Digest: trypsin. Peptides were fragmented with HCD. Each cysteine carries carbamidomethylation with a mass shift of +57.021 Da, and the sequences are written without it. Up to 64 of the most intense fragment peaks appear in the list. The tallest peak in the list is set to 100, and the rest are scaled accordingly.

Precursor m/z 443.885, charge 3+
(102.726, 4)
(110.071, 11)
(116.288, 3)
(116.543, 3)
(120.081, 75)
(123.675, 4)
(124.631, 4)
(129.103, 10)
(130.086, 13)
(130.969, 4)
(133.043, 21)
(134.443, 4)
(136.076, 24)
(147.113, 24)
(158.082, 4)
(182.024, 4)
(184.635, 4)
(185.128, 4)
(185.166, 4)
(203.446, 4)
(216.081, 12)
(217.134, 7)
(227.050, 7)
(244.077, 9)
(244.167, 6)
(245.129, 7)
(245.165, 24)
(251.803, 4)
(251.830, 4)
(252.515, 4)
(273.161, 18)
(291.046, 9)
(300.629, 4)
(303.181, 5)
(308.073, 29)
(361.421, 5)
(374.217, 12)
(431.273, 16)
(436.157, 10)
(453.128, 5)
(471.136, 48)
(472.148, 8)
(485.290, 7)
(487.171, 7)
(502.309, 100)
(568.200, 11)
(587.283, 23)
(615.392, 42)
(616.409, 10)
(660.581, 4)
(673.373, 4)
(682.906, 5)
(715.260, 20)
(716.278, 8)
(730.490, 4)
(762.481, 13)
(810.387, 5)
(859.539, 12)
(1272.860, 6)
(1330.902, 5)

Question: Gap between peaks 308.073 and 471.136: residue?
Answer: A difference of 163.063 is observed; it matches tyrosine (Y), residue mass 163.063.

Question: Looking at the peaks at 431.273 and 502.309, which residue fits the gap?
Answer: Difference 71.036, in line with alanine (A) (residue mass 71.037).

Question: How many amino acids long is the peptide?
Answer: It contains 10 residues.

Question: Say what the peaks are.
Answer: imm. F 120.081, y1-18 129.103, y1-17 130.086, a1 133.043, imm. Y 136.076, y1 147.113, int. IA 185.128, int. PF-28 217.134, b2-64 244.077, int. PF 245.129, b2 308.073, y3 431.273, b3-18 453.128, b3 471.136, y4 502.309, y5 615.392, b5 715.260

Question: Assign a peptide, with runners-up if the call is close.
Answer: CM(ox)YPFIAQRK
P(correct): 99%

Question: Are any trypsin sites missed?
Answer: 1 (after R9).

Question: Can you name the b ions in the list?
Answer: b2, b3 and b5.

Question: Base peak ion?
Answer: The m/z 502.309 peak is y4, meaning the last 4 residues (AQRK), charge 1+.